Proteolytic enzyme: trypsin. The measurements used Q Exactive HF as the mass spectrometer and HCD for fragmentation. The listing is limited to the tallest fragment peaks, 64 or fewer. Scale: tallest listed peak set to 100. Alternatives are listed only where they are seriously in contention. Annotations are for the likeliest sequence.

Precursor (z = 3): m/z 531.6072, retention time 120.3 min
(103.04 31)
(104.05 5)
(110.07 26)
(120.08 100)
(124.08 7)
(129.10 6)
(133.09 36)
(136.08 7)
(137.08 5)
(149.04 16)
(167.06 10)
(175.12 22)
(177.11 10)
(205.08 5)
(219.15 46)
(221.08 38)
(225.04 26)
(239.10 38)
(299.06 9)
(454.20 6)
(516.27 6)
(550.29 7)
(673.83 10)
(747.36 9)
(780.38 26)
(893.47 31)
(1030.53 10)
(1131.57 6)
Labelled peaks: 175.12 -> y1 +R, 550.29 -> y4 +LFD, 780.38 -> y6 +TE, 893.47 -> y7 +L, 1030.53 -> y8 +H, 1131.57 -> y9 +T, 673.83 -> y11^2 +NT, 747.36 -> y12^2 +F, 219.15 -> a2, 454.20 -> internal NTTH, 110.07 -> imm(H), 120.08 -> imm(F)
Rank 1: VFNTTHLTELFDR, confident
Modified residues: none; Formula: C72H109N19O22; Theoretical neutral mass: 1591.7995 Da; Explained intensity: 54%; Cleavages seen: 8 of 12; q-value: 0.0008